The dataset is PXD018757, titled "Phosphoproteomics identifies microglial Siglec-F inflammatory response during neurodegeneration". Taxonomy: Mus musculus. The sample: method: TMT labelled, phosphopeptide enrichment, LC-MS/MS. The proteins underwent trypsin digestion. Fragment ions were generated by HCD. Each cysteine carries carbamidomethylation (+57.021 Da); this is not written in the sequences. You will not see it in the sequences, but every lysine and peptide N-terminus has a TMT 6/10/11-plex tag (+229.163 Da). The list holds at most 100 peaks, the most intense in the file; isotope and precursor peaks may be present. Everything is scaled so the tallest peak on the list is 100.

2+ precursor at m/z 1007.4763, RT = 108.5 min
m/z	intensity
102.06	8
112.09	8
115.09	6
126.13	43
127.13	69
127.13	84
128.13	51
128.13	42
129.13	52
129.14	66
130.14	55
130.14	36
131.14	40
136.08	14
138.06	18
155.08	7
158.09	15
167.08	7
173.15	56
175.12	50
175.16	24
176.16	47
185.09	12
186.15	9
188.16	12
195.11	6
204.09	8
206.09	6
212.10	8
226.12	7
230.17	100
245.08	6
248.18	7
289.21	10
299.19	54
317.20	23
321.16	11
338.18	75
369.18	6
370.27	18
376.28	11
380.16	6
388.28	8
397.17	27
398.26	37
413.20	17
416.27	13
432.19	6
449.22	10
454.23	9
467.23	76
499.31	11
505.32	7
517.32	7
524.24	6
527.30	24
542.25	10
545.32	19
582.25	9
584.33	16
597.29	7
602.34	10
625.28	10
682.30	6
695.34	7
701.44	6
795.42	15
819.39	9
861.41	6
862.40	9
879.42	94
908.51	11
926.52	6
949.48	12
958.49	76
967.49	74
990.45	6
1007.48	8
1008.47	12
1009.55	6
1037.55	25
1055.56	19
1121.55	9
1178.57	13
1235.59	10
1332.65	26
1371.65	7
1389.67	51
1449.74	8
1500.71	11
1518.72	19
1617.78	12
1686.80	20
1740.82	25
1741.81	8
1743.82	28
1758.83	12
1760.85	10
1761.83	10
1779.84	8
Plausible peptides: {"S[Phospho]VEGPGGLEPSLDEYR": "99%"}
Calculated mass: 2012.9295 Da | Share of listed intensity explained: 69% | Backbone bonds with an ion: 13 of 15
Interpreted peaks: immonium E 102.06 | immonium R-NH3 112.09 | reporter 126.13 | reporter 127.13 | reporter 127.13 | reporter 128.13 | reporter 128.13 | reporter 129.13 | reporter 129.14 | reporter 130.14 | reporter 130.14 | reporter 131.14 | immonium Y 136.08 | GP internal 155.08 | y1-NH3 158.09 | PS-H2O internal 167.08 | y1 175.12 | PS internal 185.09 | GPG internal 212.10 | tag ion 230.17 | DE internal 245.08 | y2-NH3 321.16 | y2 338.18 | a1 369.18 | b1 397.17 | b2-H3PO4 398.26 | PSLD internal 413.20 | y3-H2O 449.22 | PGGLE internal 454.23 | y3 467.23 | b3-H3PO4 527.30 | PSLDE internal 542.25 | y4 582.25 | b4-H3PO4 584.33 | a3 597.29 | b3 625.28 | b4 682.30 | y5 695.34 | b7-H3PO4 795.42 | y7-H2O 861.41 | y7-NH3 862.40 | y7 879.42 | b8-H3PO4 908.51 | prec-H3PO4++ 958.49 | y8-H2O 990.45 | b9-H3PO4 1037.55 | y9 1121.55 | y10 1178.57 | y11 1235.59 | y12 1332.65 | y13-H2O 1371.65 | y13 1389.67 | b13-H3PO4 1449.74 | y14-H2O 1500.71 | y14 1518.72 | y15 1617.78